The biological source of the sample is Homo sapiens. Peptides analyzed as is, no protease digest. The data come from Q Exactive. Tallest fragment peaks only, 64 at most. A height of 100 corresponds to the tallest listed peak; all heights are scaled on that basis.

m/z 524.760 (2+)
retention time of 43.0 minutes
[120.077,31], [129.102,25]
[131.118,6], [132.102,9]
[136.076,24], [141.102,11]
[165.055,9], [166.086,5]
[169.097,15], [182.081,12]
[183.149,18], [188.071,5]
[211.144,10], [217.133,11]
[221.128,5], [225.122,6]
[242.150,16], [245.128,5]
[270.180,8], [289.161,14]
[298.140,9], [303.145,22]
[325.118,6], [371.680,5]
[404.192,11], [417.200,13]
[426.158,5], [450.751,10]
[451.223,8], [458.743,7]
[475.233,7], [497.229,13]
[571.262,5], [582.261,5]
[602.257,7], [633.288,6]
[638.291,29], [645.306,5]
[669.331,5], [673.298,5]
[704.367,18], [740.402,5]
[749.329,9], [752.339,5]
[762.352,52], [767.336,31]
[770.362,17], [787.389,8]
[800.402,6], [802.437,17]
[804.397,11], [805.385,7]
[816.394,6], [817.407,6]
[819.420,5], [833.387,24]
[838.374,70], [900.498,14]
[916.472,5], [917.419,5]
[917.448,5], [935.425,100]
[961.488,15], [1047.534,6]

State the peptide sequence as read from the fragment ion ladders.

The precursor has m/z 524.760 and charge 2+, which gives a neutral mass of 1047.505 Da.

Series: y; read from: C-terminus; start: water plus a proton (19.018):
y1 166.086: +147.068 = F
y2 303.145: +137.059 = H
y3 404.192: +101.047 = T
y4 475.233: +71.041 = A
y5 638.291: +163.058 = Y
y6 767.336: +129.045 = E
y7 838.374: +71.038 = A
y8 935.425: +97.051 = P
Remainder from the last y ion to MH+: 113.09 = L/I

Sequence matched: LPAEYATHF (theoretical mass 1047.503 Da). The steps do not tell L from I, so the letters chosen there are not shown by the ladders.

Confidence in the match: 0.99
Assigned peaks: 166.086 y1; 303.145 y2; 404.192 y3; 475.233 y4; 638.291 y5; 767.336 y6; 838.374 y7; 935.425 y8; 211.144 b2; 749.329 y6-18; 917.419 y8-18; 183.149 a2; 298.140 int. PAE; 633.288 int. PAEYAT; 136.076 immonium Y